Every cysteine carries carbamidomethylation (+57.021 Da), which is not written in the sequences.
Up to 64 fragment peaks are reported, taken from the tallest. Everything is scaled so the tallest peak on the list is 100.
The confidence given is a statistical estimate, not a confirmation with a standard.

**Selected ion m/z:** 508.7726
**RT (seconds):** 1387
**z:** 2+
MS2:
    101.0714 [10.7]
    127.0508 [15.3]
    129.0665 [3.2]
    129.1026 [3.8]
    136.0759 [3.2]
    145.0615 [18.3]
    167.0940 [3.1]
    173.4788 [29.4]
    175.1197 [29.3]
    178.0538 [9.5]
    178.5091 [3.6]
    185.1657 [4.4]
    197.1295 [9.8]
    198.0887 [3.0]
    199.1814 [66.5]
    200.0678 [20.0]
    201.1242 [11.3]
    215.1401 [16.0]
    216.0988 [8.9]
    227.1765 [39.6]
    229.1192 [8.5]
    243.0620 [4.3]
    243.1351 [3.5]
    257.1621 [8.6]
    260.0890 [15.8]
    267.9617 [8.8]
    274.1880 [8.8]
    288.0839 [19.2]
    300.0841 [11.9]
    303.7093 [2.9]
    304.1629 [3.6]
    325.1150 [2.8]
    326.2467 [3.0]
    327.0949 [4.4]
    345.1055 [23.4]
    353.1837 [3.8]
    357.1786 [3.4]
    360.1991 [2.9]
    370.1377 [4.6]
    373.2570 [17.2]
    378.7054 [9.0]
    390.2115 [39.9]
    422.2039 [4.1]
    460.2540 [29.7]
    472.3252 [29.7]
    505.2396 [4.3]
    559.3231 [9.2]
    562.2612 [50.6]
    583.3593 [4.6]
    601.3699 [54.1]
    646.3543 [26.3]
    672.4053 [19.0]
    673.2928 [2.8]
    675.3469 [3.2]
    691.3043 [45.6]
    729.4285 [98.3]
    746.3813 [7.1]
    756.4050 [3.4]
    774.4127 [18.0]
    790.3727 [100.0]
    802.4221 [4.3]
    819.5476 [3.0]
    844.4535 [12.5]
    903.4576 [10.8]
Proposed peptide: ELQSVGVER (good, 90%)
Elemental formula: C42H73N13O16
Calculated mass: 1015.5298 Da
Bond coverage: 6 of 8
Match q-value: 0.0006
Protein match: Methyl-accepting chemotaxis protein (DVU_1962, Q72AN0)
Position in protein: 117-125
Interpreted peaks: 101.0714 is immonium Q, 175.1197 is y_1, 215.1401 is a_2, 243.1351 is b_2, 304.1629 is y_2, 353.1837 is b_3-18, 378.7054 is y_7-18^2, 460.2540 is y_4, 559.3231 is y_5, 646.3543 is y_6, 756.4050 is y_7-18, 774.4127 is y_7

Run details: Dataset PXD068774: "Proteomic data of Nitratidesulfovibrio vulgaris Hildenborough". Derived from Nitratidesulfovibrio vulgaris str. Hildenborough. Sample conditions: strain: Hildenborough DSM 644; material: whole cell pellet; treatment: no sulfamethoxazole; dose: 0 µM; medium: hydrogen, acetate, sulfate; time: day 31, late stationary phase; extract: tryptic digest of crude extract. Proteolytic enzyme: trypsin. Instrument = Orbitrap Fusion; fragmentation = HCD.